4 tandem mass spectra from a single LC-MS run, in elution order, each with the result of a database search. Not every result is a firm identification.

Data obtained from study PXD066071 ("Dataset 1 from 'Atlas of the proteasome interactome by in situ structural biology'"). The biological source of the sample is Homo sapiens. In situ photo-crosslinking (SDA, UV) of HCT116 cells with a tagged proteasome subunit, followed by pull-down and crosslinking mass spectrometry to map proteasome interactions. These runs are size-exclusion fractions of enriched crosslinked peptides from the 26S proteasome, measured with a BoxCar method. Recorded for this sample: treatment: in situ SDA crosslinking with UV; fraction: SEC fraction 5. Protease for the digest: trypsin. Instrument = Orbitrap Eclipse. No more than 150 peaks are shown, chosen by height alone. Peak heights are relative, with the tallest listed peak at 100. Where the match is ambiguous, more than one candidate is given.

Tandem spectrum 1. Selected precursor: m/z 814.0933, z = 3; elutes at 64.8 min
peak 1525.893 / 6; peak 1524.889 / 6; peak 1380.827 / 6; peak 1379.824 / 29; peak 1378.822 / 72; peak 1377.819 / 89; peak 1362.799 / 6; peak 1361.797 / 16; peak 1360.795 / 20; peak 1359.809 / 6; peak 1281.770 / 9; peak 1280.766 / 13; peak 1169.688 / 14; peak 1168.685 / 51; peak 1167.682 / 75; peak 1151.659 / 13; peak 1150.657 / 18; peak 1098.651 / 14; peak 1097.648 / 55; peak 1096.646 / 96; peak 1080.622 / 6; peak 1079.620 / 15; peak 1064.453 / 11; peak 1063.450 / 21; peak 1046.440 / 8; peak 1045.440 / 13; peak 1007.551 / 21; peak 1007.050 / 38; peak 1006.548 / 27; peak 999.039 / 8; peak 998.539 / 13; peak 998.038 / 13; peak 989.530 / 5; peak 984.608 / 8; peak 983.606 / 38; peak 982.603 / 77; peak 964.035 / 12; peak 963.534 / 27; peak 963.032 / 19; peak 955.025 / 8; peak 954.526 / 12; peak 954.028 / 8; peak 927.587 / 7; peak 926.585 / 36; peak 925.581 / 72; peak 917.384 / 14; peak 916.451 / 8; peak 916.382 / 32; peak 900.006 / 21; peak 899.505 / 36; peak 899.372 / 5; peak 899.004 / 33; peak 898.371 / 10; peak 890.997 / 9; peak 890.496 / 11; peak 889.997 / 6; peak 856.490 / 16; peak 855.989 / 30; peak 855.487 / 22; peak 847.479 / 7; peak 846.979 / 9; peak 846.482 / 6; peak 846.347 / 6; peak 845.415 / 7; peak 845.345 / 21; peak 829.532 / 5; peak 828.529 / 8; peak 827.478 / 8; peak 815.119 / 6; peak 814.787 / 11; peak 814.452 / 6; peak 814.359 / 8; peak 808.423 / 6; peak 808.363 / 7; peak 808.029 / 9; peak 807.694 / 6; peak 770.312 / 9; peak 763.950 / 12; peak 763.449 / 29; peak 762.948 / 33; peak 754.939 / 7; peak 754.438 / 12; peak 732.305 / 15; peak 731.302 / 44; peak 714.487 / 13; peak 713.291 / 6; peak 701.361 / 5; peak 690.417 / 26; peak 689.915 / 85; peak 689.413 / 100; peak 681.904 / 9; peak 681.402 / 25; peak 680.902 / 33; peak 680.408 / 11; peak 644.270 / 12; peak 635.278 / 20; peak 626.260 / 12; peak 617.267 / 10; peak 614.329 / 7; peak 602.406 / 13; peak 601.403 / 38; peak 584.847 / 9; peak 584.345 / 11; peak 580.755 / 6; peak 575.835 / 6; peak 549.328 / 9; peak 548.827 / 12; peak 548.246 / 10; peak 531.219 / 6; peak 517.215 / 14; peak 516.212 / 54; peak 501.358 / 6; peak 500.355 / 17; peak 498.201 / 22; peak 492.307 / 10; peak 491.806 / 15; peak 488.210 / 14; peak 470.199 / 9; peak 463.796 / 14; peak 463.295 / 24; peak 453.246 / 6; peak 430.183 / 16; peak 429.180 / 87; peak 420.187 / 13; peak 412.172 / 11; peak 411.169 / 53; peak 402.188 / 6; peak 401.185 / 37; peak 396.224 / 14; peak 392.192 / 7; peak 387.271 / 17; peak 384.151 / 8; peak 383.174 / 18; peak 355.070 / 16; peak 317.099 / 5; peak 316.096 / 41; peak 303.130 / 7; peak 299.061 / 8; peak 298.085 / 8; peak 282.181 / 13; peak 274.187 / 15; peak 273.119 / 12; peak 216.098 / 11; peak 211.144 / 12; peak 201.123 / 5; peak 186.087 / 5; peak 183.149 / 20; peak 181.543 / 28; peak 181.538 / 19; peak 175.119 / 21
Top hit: C(+39.99)ATLSQSGGAFPIANGPNLTLLVR, 70%; or other, 30%
Peaks accounted for:
y(1) 175.119
y(2) 274.187
y(3) 387.271
y(4) 500.355
y(5) 601.403
y(6) 714.487
y(7) 828.529
y(8) 925.581
y(8)++ 463.295
y(9) 982.603
y(9)++ 491.806
y(10) 1096.646
y(10)++ 548.827
y(11) 1167.682
y(11)++ 584.345
y(12) 1280.766
y(13) 1377.819
y(13)++ 689.413
y(14) 1524.889
y(14)++ 762.948
y(17)++ 855.487
y(18)++ 899.004
y(19)++ 963.032
y(20)++ 1006.548
b(3) 316.096
b(4) 429.180
b(5) 516.212
b(6) 644.270
b(7) 731.302
b(9) 845.345
b(10) 916.382
b(11) 1063.450
y(10)-NH3 1079.620
y(11)-NH3 1150.657
y(11)-NH3++ 575.835
y(13)-H2O 1359.809
y(13)-NH3 1360.795
y(13)-H2O++ 680.408
y(13)-NH3++ 680.902
y(14)-NH3++ 754.438
y(17)-H2O++ 846.482
y(17)-NH3++ 846.979
y(18)-H2O++ 889.997
y(18)-NH3++ 890.496
y(19)-H2O++ 954.028
y(19)-NH3++ 954.526
y(20)-NH3++ 998.038
b(3)-H2O 298.085
b(4)-H2O 411.169
b(5)-H2O 498.201
b(6)-H2O 626.260
b(7)-H2O 713.291
b(8)-H2O 770.312
b(10)-H2O 898.371
b(11)-H2O 1045.440
a(4) 401.185
precursor-NH3+++ 808.423
internal PI-CO 183.149
internal AN 186.087
internal LS 201.123
internal PI 211.144
internal SQ 216.098
internal QSG 273.119
internal PIA 282.181
internal SQS 303.130
internal PIAN 396.224
internal PIANG 453.246
b(3) iso1 317.099
a(4) iso1 402.188
b(4)-H2O iso1 412.172
b(4) iso1 430.183
y(8)++ iso1 463.796
y(9)++ iso1 492.307
y(4) iso1 501.358
b(5) iso1 517.215
y(10)++ iso1 549.328
y(11)++ iso1 584.847
y(5) iso1 602.406
y(13)-NH3++ iso1 681.402
y(13)-NH3++ iso2 681.904
y(13)++ iso1 689.915
y(13)++ iso2 690.417
b(7) iso1 732.305
y(14)-NH3++ iso1 754.939
y(14)++ iso1 763.449
y(14)++ iso2 763.950
y(7) iso1 829.532
b(9) iso1 846.347
y(17)-NH3++ iso1 847.479
y(17)++ iso1 855.989
y(17)++ iso2 856.490
y(18)-NH3++ iso1 890.997
b(10)-H2O iso1 899.372
y(18)++ iso1 899.505
y(18)++ iso2 900.006
b(10) iso1 917.384
y(8) iso1 926.585
y(8) iso2 927.587
y(19)-NH3++ iso1 955.025
y(19)++ iso1 963.534
y(19)++ iso2 964.035
y(9) iso1 983.606
y(9) iso2 984.608
y(20)-NH3++ iso1 998.539
y(20)-NH3++ iso2 999.039
y(20)++ iso1 1007.050
y(20)++ iso2 1007.551
b(11)-H2O iso1 1046.440
b(11) iso1 1064.453
y(10)-NH3 iso1 1080.622
y(10) iso1 1097.648
y(10) iso2 1098.651
y(11)-NH3 iso1 1151.659
y(11) iso1 1168.685
y(11) iso2 1169.688
y(12) iso1 1281.770
y(13)-NH3 iso1 1361.797
y(13)-NH3 iso2 1362.799
y(13) iso1 1378.822
y(13) iso2 1379.824
y(13) iso3 1380.827
y(14) iso1 1525.893

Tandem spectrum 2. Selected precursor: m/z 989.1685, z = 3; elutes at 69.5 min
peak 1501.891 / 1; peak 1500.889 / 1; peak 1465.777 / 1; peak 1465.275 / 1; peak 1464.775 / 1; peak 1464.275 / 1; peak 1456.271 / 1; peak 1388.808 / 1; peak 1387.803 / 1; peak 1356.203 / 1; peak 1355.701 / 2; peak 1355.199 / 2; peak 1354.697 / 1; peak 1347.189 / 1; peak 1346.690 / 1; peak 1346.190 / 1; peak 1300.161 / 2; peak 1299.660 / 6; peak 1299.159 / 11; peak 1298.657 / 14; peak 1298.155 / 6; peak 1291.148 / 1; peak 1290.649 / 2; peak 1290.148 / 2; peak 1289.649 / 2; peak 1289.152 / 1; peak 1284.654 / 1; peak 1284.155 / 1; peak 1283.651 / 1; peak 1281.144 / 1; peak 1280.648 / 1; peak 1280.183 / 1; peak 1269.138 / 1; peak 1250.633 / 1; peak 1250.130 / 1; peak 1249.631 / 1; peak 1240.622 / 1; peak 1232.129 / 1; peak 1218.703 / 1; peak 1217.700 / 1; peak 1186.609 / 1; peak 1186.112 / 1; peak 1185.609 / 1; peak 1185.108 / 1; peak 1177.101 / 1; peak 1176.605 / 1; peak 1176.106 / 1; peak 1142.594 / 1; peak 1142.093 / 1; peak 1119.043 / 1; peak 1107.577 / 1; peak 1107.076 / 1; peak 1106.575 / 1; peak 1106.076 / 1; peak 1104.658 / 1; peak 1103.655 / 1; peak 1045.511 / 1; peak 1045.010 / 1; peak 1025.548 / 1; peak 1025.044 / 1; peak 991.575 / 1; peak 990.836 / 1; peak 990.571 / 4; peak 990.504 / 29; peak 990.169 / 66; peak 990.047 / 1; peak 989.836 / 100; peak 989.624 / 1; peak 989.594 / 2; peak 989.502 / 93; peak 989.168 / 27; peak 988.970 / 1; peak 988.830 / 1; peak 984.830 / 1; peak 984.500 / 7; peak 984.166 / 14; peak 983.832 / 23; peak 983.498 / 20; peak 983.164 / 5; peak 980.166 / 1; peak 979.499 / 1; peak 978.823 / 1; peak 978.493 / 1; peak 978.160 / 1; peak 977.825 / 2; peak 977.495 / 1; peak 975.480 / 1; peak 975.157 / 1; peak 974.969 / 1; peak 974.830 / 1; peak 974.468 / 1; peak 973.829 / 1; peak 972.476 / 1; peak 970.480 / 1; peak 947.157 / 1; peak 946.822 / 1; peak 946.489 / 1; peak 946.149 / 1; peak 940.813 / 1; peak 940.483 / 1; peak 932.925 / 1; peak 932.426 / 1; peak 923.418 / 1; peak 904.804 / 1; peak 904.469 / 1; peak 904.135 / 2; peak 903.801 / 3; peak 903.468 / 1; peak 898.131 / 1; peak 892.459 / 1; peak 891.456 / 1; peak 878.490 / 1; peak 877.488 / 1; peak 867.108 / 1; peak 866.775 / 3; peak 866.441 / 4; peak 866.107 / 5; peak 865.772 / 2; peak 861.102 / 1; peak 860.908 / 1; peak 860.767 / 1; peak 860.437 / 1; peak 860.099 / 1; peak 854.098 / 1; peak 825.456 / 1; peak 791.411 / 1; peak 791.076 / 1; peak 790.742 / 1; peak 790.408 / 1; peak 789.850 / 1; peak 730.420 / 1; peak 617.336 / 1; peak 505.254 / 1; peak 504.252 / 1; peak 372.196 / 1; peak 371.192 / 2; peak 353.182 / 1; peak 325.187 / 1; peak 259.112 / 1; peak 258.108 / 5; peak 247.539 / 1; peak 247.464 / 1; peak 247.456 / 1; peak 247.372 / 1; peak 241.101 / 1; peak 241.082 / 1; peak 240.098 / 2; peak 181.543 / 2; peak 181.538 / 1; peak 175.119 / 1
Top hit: no peptide assigned

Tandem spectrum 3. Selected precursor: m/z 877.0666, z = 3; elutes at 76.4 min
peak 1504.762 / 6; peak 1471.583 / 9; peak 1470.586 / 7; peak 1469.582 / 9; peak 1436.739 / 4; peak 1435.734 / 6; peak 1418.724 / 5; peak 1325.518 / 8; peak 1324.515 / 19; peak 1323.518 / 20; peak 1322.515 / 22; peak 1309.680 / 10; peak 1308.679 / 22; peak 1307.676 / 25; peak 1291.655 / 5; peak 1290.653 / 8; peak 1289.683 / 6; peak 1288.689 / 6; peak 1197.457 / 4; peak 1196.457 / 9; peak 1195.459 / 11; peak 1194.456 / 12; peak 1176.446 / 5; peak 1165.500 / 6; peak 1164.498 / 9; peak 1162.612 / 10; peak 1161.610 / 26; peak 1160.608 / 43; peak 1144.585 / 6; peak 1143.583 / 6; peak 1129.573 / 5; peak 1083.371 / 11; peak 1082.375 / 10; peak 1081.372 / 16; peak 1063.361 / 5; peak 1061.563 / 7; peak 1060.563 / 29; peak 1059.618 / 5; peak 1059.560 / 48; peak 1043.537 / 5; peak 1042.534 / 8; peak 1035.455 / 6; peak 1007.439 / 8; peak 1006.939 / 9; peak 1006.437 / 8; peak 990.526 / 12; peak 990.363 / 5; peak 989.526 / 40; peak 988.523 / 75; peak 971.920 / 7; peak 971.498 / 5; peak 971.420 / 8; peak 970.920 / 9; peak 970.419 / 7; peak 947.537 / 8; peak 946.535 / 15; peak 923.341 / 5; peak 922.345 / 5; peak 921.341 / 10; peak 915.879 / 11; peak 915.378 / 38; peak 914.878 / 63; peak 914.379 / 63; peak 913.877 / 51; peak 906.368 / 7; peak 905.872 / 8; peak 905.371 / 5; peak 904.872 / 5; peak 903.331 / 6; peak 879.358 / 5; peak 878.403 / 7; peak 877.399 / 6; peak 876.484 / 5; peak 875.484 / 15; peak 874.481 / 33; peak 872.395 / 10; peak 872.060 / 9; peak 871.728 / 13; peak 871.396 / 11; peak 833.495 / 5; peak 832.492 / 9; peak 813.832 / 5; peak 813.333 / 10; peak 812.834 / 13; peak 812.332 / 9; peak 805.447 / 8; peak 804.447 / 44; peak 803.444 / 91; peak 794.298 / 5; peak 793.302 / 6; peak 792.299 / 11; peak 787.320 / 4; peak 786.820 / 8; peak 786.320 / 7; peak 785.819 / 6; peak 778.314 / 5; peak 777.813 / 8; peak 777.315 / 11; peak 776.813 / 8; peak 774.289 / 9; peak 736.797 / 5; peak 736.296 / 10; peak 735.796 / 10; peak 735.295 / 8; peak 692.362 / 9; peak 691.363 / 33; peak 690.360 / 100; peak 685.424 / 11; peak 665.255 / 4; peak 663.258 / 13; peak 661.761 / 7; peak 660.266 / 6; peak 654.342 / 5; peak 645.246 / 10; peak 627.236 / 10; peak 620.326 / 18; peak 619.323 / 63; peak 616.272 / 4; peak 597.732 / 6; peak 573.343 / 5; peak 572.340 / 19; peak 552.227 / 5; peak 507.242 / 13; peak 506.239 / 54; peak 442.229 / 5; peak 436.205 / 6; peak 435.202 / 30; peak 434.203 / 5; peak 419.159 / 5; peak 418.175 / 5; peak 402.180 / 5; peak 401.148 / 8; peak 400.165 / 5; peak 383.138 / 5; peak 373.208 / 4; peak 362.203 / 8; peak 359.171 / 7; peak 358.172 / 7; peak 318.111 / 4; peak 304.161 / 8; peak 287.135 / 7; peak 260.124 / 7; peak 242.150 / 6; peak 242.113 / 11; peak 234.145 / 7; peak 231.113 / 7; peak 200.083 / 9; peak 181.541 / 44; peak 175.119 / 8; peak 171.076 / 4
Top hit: EGM(+15.99)TK(+100.02)EEC(+57.02)LQFTANALALAMER, 55%; or other, 45%
Peaks accounted for:
y(1) 175.119
y(2) 304.161
y(3) 435.202
y(4) 506.239
y(5) 619.323
y(6) 690.360
y(7) 803.444
y(8) 874.481
y(9) 988.523
y(10) 1059.560
y(11) 1160.608
y(12) 1307.676
y(12)++ 654.342
y(13) 1435.734
b(5) 663.258
b(6) 792.299
b(7) 921.341
b(8) 1081.372
b(9) 1194.456
b(9)++ 597.732
b(10) 1322.515
b(10)++ 661.761
b(11) 1469.582
b(11)++ 735.295
b(12)++ 785.819
b(15)++ 913.877
b(16)++ 970.419
y(2)-NH3 287.135
y(3)-NH3 418.175
y(9)-NH3 971.498
y(10)-NH3 1042.534
y(11)-NH3 1143.583
y(12)-H2O 1289.683
y(12)-NH3 1290.653
y(13)-NH3 1418.724
b(5)-H2O 645.246
b(6)-H2O 774.289
b(7)-H2O 903.331
b(8)-H2O 1063.361
b(9)-H2O 1176.446
b(12)-H2O++ 776.813
b(12)-NH3++ 777.315
b(13)-H2O++ 812.332
b(13)-NH3++ 812.834
b(15)-H2O++ 904.872
precursor-NH3+++ 871.396
internal LQ 242.150
internal TANA 358.172
internal C(+57.02)LQ 402.180
internal FTAN 434.203
y(3) iso1 436.205
y(4) iso1 507.242
y(5) iso1 620.326
y(6) iso1 691.363
y(6) iso2 692.362
b(11)++ iso1 735.796
b(11)++ iso2 736.296
b(11)++ iso3 736.797
b(12)-NH3++ iso1 777.813
b(12)-NH3++ iso2 778.314
b(12)++ iso1 786.320
b(12)++ iso2 786.820
b(12)++ iso3 787.320
b(6) iso1 793.302
y(7) iso1 804.447
y(7) iso2 805.447
b(13)-NH3++ iso1 813.333
b(13)-NH3++ iso2 813.832
precursor-NH3+++ iso1 871.728
precursor-NH3+++ iso2 872.060
precursor-NH3+++ iso3 872.395
y(8) iso1 875.484
y(8) iso2 876.484
b(15)-H2O++ iso1 905.371
b(15)-H2O++ iso2 905.872
b(15)-H2O++ iso3 906.368
b(15)++ iso1 914.379
b(15)++ iso2 914.878
b(15)++ iso3 915.378
b(7) iso1 922.345
b(7) iso2 923.341
b(16)++ iso1 970.920
b(16)++ iso2 971.420
b(16)++ iso3 971.920
y(9) iso1 989.526
y(9) iso2 990.526
y(10)-NH3 iso1 1043.537
y(10) iso1 1060.563
y(10) iso2 1061.563
b(8) iso1 1082.375
b(8) iso2 1083.371
y(11)-NH3 iso1 1144.585
y(11) iso1 1161.610
y(11) iso2 1162.612
b(9) iso1 1195.459
b(9) iso2 1196.457
b(9) iso3 1197.457
y(12)-NH3 iso1 1291.655
y(12) iso1 1308.679
y(12) iso2 1309.680
b(10) iso1 1323.518
b(10) iso2 1324.515
b(10) iso3 1325.518
y(13) iso1 1436.739
b(11) iso1 1470.586
b(11) iso2 1471.583

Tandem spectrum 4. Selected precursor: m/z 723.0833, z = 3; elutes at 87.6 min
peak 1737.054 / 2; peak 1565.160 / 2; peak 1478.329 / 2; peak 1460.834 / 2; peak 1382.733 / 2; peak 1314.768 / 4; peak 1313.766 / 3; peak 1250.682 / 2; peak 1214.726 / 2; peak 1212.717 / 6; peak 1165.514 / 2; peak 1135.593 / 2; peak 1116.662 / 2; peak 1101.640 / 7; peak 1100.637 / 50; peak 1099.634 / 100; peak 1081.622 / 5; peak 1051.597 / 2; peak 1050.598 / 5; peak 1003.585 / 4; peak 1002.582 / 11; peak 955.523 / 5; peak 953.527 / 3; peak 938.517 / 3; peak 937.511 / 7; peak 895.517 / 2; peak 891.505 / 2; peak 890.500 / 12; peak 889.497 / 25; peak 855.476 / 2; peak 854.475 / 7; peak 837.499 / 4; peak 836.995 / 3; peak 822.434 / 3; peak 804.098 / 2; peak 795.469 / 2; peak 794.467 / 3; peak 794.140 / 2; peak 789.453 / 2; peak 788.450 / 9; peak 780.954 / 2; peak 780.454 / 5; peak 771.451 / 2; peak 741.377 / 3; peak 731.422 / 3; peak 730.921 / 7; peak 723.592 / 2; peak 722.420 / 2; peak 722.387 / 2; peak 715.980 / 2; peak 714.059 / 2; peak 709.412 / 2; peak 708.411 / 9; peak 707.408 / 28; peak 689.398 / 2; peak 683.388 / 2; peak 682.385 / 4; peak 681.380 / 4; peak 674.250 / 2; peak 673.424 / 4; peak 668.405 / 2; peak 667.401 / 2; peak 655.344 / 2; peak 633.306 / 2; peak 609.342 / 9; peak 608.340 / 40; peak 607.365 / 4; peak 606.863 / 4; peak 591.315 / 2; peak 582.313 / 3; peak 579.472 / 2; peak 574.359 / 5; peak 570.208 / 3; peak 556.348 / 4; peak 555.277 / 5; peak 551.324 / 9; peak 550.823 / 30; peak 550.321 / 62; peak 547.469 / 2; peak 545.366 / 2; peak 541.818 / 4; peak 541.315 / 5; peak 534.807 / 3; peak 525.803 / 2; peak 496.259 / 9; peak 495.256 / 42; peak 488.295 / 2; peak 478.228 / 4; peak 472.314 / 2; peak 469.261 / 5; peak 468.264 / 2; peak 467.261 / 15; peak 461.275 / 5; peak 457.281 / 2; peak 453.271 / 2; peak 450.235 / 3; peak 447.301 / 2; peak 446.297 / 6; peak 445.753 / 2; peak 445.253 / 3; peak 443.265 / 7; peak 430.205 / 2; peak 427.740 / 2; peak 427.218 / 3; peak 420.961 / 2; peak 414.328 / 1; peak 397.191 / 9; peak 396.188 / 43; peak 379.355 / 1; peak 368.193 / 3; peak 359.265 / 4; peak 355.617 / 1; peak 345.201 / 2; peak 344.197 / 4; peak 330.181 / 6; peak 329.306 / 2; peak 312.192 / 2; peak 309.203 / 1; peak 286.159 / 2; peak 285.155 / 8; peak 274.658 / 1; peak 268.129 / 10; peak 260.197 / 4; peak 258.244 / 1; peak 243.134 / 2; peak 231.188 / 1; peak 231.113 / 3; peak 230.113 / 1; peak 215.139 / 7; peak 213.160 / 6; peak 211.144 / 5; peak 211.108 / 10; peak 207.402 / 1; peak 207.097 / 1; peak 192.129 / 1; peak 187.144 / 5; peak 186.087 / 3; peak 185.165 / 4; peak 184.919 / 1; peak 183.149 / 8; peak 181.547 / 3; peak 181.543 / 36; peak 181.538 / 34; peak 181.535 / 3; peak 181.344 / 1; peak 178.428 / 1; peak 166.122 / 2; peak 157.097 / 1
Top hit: LN(-17.03)GQVLVFTLPLTDQVSVIK, 50%; or LNGQ(-17.03)VLVFTLPLTDQVSVIK, 25%; or other, 25%
Peaks accounted for (top candidate):
y(2) 260.197
y(3) 359.265
y(4) 446.297
y(5) 545.366
y(6) 673.424
y(7) 788.450
y(8) 889.497
y(8)++ 445.253
y(9) 1002.582
y(10) 1099.634
y(10)++ 550.321
y(11) 1212.717
y(11)++ 606.863
y(12) 1313.766
y(13) 1460.834
y(13)++ 730.921
y(14)++ 780.454
y(15)++ 836.995
b(2) 211.108
b(3) 268.129
b(4) 396.188
b(5) 495.256
b(6) 608.340
b(7) 707.408
b(8) 854.475
b(9) 955.523
y(4)-NH3++ 215.139
y(10)-H2O 1081.622
y(10)-H2O++ 541.315
y(14)-H2O++ 771.451
b(5)-NH3 478.228
b(6)-NH3 591.315
b(7)-H2O 689.398
b(9)-H2O 937.511
b(10)-H2O 1050.598
a(4) 368.193
a(5) 467.261
internal LP-CO 183.149
internal VL-CO 185.165
internal GQ 186.087
internal LP 211.144
internal VL 213.160
internal GQV 285.155
internal TLP 312.192
internal PLTD 427.218
internal LVFT 461.275
internal PLTDQ 555.277
internal GQV iso1 286.159
b(4) iso1 397.191
y(8)++ iso1 445.753
y(4) iso1 447.301
a(5) iso1 468.264
b(5) iso1 496.259
y(10)-H2O++ iso1 541.818
y(10)++ iso1 550.823
y(10)++ iso2 551.324
y(11)++ iso1 607.365
b(6) iso1 609.342
b(7) iso1 708.411
b(7) iso2 709.412
y(13)++ iso1 731.422
y(14)++ iso1 780.954
y(7) iso1 789.453
y(15)++ iso1 837.499
b(8) iso1 855.476
y(8) iso1 890.500
y(8) iso2 891.505
b(9)-H2O iso1 938.517
y(9) iso1 1003.585
b(10)-H2O iso1 1051.597
y(10) iso1 1100.637
y(10) iso2 1101.640
y(12) iso1 1314.768